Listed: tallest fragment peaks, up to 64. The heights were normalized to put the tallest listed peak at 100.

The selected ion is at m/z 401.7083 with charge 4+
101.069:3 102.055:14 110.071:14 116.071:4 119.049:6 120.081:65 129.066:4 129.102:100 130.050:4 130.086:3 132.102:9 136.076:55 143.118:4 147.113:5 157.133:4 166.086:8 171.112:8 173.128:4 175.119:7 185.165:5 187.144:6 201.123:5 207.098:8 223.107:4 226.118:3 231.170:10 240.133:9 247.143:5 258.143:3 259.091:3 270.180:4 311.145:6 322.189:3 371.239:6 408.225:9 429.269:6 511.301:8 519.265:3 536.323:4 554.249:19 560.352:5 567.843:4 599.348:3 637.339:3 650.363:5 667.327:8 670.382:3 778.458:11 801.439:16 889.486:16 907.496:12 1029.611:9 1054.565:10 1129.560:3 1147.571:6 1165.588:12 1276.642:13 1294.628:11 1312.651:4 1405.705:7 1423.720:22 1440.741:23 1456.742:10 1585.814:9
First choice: YKEEFEKNKGKGF (confident, 99%)
Modifications: none
Chemical formula: C74H110N18O22
Calculated mass: 1602.8042 Da
Precursor error: -0.1 ppm
Bond coverage: 10 of 12
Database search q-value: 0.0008
Source protein: LIM and SH3 domain protein 1 (Lasp1, Q61792)
Taxon: Mus musculus
Observed mass: 1602.804 Da
What each peak is: immonium E = 102.06, immonium F = 120.08, immonium Y = 136.08, y1 = 166.09, y2 = 223.11, int KE-18 = 240.13, int KE = 258.14, int EE = 259.09, int KNK = 371.24, y4 = 408.23, y5 = 536.32, y6 = 650.36, y7 = 778.46, y8-18 = 889.49, y8 = 907.50, y9 = 1054.57, y10-18 = 1165.59, y11-18 = 1294.63, y11 = 1312.65, y12-17 = 1423.72, y12 = 1440.74

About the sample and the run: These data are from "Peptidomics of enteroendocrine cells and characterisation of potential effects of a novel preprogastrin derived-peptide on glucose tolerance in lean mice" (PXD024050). In terms of species, the sample is from Mus musculus. Which protease was used? None; the peptides were measured undigested. Instrument for these spectra: Q Exactive.